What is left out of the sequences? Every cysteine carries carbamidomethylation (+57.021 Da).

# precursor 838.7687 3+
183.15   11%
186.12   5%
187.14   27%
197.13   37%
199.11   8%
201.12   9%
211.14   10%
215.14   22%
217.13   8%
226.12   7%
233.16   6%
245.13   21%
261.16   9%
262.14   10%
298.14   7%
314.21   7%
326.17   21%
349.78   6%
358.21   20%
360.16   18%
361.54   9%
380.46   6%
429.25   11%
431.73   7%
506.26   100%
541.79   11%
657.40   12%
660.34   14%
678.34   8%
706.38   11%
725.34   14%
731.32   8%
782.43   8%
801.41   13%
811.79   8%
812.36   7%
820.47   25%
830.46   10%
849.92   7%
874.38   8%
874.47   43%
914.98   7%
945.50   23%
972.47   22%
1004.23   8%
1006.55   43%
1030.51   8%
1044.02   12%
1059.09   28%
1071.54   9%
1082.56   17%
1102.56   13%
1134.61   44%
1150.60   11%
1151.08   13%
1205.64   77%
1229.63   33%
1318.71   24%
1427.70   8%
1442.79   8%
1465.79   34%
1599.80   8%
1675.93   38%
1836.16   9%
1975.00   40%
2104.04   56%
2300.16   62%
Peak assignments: 183.15 is internal IP-CO | 187.14 is a(2) | 197.13 is b(2)-H2O | 199.11 is internal TP | 201.12 is internal SI | 211.14 is internal IP | 215.14 is b(2) | 217.13 is internal PF-CO | 245.13 is internal PF | 262.14 is y(2) | 326.17 is internal PVE | 358.21 is internal IPF | 360.16 is internal PFD | 506.26 is y(4) | 541.79 is y(10)(2+) | 706.38 is y(6) | 874.47 is y(8) | 945.50 is y(9) | 1044.02 is y(18)-NH3(2+) | 1082.56 is y(10) | 1229.63 is y(11) | 1975.00 is y(17) | 2104.04 is y(18) | 2300.16 is y(20)
Best hit: ITPVEFEEQLVFHAPASIPFDK
Conf.: 90%
PTMs: none
Theoretical neutral mass: 2513.2842 Da
Error: +0.0 ppm
Matched intensity: 50%
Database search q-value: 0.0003
Protein match: Pyruvate dehydrogenase complex protein X component, mitochondrial (PDX1, P16451)
Protein positions: 259-280
Organism: Saccharomyces cerevisiae
Precursor neutral mass: 2513.284 Da
Residues whose order the peaks leave open: I1-T2, P3-V4, F6-V11, P15-A16, S17-I18, P19-F20, D21-K22

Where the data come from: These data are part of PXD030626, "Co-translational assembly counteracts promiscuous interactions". Taxon: Saccharomyces cerevisiae. The study asks whether structural motifs in yeast nucleoporins drive co-translational assembly of nuclear pore subcomplexes. Quantitative mass spectrometry of StrepII-tagged Nsp1 pull-downs compared complex composition between Nup57 wild-type and Nup57 mutant strains (alpha-beta domain deletion and CCS1 chimeras with Nup82). Experimental condition: material: affinity pull-down eluate. Protease for the digest: trypsin. Which instrument? Orbitrap Fusion Lumos. These are deconvoluted peaks, so an ion of higher charge, the precursor included, can appear at its 1+ m/z.